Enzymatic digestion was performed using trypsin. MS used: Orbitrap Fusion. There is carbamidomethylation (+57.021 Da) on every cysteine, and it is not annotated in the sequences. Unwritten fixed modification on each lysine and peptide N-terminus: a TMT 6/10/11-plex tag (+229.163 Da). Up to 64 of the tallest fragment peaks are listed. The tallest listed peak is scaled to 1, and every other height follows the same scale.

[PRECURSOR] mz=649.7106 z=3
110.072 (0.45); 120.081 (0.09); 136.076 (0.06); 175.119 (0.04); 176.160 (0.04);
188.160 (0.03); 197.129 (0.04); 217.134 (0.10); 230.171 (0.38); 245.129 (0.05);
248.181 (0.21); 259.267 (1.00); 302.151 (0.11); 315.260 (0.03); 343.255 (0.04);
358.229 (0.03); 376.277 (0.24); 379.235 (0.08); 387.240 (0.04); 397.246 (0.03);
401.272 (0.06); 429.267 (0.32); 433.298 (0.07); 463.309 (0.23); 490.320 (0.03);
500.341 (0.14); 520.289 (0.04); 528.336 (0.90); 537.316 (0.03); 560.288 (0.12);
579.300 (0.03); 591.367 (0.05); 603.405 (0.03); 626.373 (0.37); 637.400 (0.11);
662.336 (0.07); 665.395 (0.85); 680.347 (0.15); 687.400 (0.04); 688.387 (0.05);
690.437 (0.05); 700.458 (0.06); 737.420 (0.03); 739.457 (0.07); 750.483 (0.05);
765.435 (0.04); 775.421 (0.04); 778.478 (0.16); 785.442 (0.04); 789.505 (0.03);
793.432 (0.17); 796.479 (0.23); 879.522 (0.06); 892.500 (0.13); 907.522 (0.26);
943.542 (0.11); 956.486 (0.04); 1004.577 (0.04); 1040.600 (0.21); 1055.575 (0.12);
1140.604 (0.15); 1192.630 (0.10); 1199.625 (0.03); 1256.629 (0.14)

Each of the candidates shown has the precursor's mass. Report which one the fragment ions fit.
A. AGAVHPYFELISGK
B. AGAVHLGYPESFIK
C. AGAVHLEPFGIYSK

C fits best.

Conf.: very strong, 99%
Assigned peaks: 376.277 is y1; 463.309 is y2; 626.373 is y3; 739.457 is y4; 796.479 is y5; 943.542 is y6; 1040.600 is y7; 358.229 is b2; 429.267 is b3; 528.336 is b4; 665.395 is b5; 778.478 is b6; 907.522 is b7; 1004.577 is b8; 401.272 is a3; 500.341 is a4; 637.400 is a5; 750.483 is a6; 879.522 is a7; 217.134 is int(PF-CO); 245.129 is int(PF); 302.151 is int(PFG); 110.072 is H immonium; 120.081 is F immonium; 136.076 is Y immonium; 230.171 is intact tag